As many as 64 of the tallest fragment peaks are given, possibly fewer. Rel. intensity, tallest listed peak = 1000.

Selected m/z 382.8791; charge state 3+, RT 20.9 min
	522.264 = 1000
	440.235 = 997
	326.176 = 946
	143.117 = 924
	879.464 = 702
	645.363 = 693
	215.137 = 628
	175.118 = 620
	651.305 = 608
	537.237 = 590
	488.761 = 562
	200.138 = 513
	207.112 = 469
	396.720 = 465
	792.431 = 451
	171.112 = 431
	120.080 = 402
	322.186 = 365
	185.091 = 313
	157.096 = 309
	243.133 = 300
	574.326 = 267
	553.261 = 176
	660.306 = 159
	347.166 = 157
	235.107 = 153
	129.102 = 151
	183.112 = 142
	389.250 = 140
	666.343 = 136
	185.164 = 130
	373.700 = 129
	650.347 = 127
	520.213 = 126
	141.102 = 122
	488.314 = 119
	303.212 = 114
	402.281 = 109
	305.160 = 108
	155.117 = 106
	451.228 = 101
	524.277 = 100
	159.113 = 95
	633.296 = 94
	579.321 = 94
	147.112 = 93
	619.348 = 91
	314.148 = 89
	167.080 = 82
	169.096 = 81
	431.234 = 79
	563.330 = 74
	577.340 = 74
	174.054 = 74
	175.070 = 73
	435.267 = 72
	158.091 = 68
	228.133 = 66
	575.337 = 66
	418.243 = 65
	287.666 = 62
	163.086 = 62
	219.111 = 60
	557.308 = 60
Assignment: VAPSFAD(cam)VKR (0.90)
Molecular formula: C51H83N15O15 | Precursor mass error: -3.3 ppm | Explained intensity: 57% | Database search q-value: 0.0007 | Order not fixed by the main ion series: none
Fragment assignments:
	522.264 = 1000 "n/a"
	440.235 = 997 "y7(2+)"
	326.176 = 946 "y8(3+)"
	143.117 = 924 "a2"
	879.464 = 702 "y7"
	645.363 = 693 "y5"
	215.137 = 628 "n/a"
	175.118 = 620 "y1"
	651.305 = 608 "n/a"
	537.237 = 590 "n/a"
	488.761 = 562 "y8(2+)"
	200.138 = 513 "n/a"
	207.112 = 469 "internal-SF-28"
	396.720 = 465 "y6(2+)"
	792.431 = 451 "y6"
	171.112 = 431 "b2"
	120.080 = 402 "imm(F)"
	322.186 = 365 "n/a"
	185.091 = 313 "internal-PS"
	157.096 = 309 "internal-PS-28"
	243.133 = 300 "n/a"
	574.326 = 267 "y4"
	553.261 = 176 "n/a"
	660.306 = 159 "n/a"
	347.166 = 157 "n/a"
	235.107 = 153 "internal-SF"
	129.102 = 151 "n/a"
	183.112 = 142 "n/a"
	389.250 = 140 "n/a"
	666.343 = 136 "n/a"
	185.164 = 130 "n/a"
	373.700 = 129 "n/a"
	650.347 = 127 "n/a"
	520.213 = 126 "n/a"
	141.102 = 122 "internal-AP-28"
	488.314 = 119 "n/a"
	303.212 = 114 "y2"
	402.281 = 109 "y3"
	305.160 = 108 "n/a"
	155.117 = 106 "n/a"
	451.228 = 101 "n/a"
	524.277 = 100 "y9(2+)"
	159.113 = 95 "n/a"
	633.296 = 94 "n/a"
	579.321 = 94 "n/a"
	147.112 = 93 "n/a"
	619.348 = 91 "n/a"
	314.148 = 89 "n/a"
	167.080 = 82 "internal-PS-18"
	169.096 = 81 "internal-AP"
	431.234 = 79 "y7-18(2+)"
	563.330 = 74 "n/a"
	577.340 = 74 "n/a"
	174.054 = 74 "n/a"
	175.070 = 73 "n/a"
	435.267 = 72 "n/a"
	158.091 = 68 "y1-17"
	228.133 = 66 "n/a"
	575.337 = 66 "n/a"
	418.243 = 65 "n/a"
	287.666 = 62 "y4(2+)"
	163.086 = 62 "n/a"
	219.111 = 60 "internal-FA"
	557.308 = 60 "n/a"

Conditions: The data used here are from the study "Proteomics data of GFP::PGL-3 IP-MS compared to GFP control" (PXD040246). Organism: Caenorhabditis elegans. Recorded for this sample: material: embryos; treatment: heat stress (26 °C); extract: GFP-Trap immunoprecipitation. Protease: trypsin. The fragmentation method was HCD, and the measurements were made on Orbitrap Exploris 480.